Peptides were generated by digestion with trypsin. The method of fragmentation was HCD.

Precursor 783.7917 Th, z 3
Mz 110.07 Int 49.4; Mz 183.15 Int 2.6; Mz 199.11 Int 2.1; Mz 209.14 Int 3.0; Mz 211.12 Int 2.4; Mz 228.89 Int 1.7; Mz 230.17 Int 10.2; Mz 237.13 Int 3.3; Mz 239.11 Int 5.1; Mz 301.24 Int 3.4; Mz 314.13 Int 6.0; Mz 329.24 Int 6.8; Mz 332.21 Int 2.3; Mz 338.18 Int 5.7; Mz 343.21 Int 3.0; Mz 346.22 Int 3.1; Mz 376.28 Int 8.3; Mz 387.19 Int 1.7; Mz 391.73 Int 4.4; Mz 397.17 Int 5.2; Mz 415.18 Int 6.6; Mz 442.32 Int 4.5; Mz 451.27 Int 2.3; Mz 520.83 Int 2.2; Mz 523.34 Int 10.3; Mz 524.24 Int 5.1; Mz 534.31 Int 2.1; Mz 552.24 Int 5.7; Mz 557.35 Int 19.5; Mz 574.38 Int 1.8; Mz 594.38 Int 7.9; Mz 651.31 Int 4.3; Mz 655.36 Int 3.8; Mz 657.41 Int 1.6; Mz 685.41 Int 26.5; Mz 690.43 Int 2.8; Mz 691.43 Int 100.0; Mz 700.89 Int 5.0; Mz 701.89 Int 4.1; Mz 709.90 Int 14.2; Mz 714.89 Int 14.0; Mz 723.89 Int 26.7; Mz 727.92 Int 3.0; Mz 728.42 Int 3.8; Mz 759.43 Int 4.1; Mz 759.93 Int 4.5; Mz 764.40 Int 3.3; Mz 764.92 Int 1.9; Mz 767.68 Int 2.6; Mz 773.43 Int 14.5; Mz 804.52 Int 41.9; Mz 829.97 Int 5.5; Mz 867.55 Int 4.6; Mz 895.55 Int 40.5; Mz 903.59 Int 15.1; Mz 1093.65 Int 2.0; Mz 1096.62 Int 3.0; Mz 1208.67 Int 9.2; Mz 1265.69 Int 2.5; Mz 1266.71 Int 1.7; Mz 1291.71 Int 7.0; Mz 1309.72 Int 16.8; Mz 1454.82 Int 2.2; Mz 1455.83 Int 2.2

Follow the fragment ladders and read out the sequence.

The precursor is at m/z 783.7917, its charge is 3+, and its neutral mass is 2348.353 Da.

The y-ion series, read from the C-terminus, with a start of 19.018 (water plus a proton):
y1 376.28: +357.26 = K(+229.16)
y2 523.34: +147.06 = F
y3 594.38: +71.04 = A
y4 691.43: +97.05 = P
y5 804.52: +113.09 = L/I
y6 903.59: +99.07 = V
y? 1454.82: +551.23 = a gap that this step does not resolve
Last y ion to MH+: 894.54 = a gap that this step does not resolve

The b series goes from the N-terminus, and its starting value is a proton (1.007):
b1 329.24: +328.23 = V with the terminal +229.16
b2 442.32: +113.08 = L/I
b3 557.35: +115.03 = D
b4 685.41: +128.06 = Q
b6 895.55: +210.14 = a gap consistent with L/I + P
b8 1093.65: +198.10 = a gap consistent with P + T
b9 1208.67: +115.02 = D
b10 1309.72: +101.05 = T

Across the two ladders, b 1309.72 to the complement of y 903.59: 137.06 = H

Putting the steps together: [TMT6plex]-VLDQ(210.14 Da)(198.10 Da)DTHVLPAFK[TMT6plex]. This is not a full sequence. L = Leu or Ile.

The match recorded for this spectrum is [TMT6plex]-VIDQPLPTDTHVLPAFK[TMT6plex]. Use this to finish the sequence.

Gap 210.14 -> PL (210.137)
Gap 198.10 -> PT (198.100)
Whole peptide: calculated 2348.351 Da, measured 2348.353.

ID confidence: very high, 99%
Explained peaks: y1 (376.28), y2 (523.34), y3 (594.38), y4 (691.43), y4++ (346.22), y5 (804.52), y6 (903.59), y7++ (520.83), y11 (1454.82), y11++ (727.92), b1 (329.24), b2 (442.32), b3 (557.35), b4 (685.41), b6 (895.55), b8 (1093.65), b9 (1208.67), b10 (1309.72), b11++ (723.89), b12++ (773.43), b13++ (829.97), b10-H2O (1291.71), b11-H2O++ (714.89), b12-NH3++ (764.92), a1 (301.24), a4 (657.41), a6 (867.55), internal PT (199.11), internal HV-CO (209.14), internal TH-CO (211.12), internal HV (237.13), internal TH (239.11), internal PTD (314.13), internal THV (338.18), internal PTDT (415.18), internal THVL (451.27), internal PTDTH (552.24), internal PTDTHV (651.31), H immonium (110.07), cleaved tag (230.17), y11++ isotope (728.42), y11 isotope (1455.83)